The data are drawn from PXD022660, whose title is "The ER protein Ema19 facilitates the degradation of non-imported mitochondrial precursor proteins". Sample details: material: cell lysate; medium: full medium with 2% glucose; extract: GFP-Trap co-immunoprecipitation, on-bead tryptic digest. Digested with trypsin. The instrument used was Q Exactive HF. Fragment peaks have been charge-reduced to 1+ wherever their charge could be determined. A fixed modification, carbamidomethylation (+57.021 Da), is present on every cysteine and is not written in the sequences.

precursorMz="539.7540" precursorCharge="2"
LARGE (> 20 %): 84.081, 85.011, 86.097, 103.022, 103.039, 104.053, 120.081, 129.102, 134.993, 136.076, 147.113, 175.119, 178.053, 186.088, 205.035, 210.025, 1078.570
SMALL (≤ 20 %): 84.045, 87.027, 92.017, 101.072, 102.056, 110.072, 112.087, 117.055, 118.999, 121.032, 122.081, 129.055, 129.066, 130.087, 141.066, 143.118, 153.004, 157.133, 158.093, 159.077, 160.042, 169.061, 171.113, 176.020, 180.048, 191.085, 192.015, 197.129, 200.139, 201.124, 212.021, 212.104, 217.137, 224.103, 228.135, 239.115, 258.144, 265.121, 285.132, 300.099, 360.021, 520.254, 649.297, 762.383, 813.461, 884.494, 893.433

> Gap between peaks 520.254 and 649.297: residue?
The interval measures 129.043 and matches glutamate (E), residue mass 129.043.

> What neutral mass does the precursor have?
Take the m/z, subtract 1.00728, multiply what remains by 2, and you get 1077.493 Da.

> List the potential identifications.
ANMLENMQK
Conf.: confident, 99%

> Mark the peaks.
imm(E-H2O)	84.045
imm(K-NH3)	84.081
imm(L/I)	86.097
imm(Q)	101.072
imm(E)	102.056
imm(M)	104.053
y1-H2O+	129.102
y1-NH3+	130.087
y1+	147.113
a2+	158.093
b2-NH3+	169.061
b2+	186.088
y2-NH3+	258.144
b3-NH3+	300.099
y4+	520.254
y5+	649.297
y6+	762.383

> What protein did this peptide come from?
Cytoplasmic 60S subunit biogenesis factor REI1 (REI1, P38344, Saccharomyces cerevisiae), residues 97 to 105.

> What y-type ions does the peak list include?
y1, y4, y5 and y6.

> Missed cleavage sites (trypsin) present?
None were missed.